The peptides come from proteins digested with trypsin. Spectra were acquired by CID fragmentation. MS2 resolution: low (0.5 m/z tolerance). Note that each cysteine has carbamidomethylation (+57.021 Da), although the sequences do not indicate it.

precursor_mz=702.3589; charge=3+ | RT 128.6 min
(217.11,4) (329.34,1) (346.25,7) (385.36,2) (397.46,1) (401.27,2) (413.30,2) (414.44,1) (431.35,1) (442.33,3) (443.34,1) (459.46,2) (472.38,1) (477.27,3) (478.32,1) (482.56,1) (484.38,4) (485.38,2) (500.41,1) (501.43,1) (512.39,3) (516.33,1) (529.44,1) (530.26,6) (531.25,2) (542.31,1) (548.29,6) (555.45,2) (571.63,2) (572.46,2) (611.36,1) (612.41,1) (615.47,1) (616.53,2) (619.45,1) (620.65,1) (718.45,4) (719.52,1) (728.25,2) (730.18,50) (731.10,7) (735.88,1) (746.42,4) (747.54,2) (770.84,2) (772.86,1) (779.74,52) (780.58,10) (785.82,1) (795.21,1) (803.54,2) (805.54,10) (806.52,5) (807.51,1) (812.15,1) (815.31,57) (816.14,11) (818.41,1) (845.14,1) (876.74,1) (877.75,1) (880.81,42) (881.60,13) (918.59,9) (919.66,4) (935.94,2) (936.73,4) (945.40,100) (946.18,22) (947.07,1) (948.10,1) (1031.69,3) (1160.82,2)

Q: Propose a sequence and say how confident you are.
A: SEEMAVVGAAEIISAYSHLK
Estimated probability: 0.99

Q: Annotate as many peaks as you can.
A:
mz,ion
217.11,b2+
346.25,b3+
477.27,b4+
478.32,b4+ iso1
484.38,y4+
485.38,y4+ iso1
530.26,b5-H2O+
531.25,b5-H2O+ iso1
548.29,b5+
616.53,y11++
718.45,y6+
719.52,y6+ iso1
730.18,y14++ or b15++
746.42,b7+
747.54,b7+ iso1
779.74,y15++
803.54,b8+
805.54,y7+
806.52,y7+ iso1
815.31,y16++
880.81,y17++
918.59,y8+
919.66,y8+ iso1
945.40,y18++ or b10+
1031.69,y9+

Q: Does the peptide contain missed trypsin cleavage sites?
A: No.

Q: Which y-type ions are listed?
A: y4, y6, y7, y8, y9, y11, y15, y16 and y17.